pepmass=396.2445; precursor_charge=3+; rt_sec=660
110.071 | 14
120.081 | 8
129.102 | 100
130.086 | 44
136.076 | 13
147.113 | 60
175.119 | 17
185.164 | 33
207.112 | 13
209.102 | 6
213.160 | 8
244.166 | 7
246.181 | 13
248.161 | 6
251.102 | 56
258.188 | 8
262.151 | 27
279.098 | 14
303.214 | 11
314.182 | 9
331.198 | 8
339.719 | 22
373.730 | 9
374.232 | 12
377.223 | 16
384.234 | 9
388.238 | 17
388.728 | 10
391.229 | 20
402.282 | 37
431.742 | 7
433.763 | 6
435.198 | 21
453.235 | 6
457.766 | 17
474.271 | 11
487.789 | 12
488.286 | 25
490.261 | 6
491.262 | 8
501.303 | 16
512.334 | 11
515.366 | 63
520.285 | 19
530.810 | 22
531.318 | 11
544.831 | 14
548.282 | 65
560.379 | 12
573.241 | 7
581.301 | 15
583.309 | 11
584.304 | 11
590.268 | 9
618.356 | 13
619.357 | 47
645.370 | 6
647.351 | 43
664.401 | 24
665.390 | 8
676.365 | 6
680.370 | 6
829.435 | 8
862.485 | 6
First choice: VILDKKIDSR
ID confidence: strong
Share of listed intensity explained: 10% | Bond coverage: 6 of 9 | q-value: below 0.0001 | Taxon: Akkermansia muciniphila | Precursor neutral mass: 1185.712 Da
Peak labels:
- 185.164: a2
- 262.151: y2
- 175.119: y1
- 618.356: y5
- 487.789: y8 2+
- 373.730: y6 2+
- 213.160: b2
- 490.261: y4
Likely interfering peptide: GRIGKDAMIVK (3+, m/z 396.57): y1 147.113, y2 246.181, b4 384.234, b5 512.334, y6 676.365, b8 829.435

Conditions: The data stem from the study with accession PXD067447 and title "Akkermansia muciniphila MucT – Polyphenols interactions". The sample under study is from Akkermansia muciniphila ATCC BAA-835. Proteolysis: trypsin. Spectra were acquired by HCD fragmentation; the instrument was Orbitrap Exploris 480.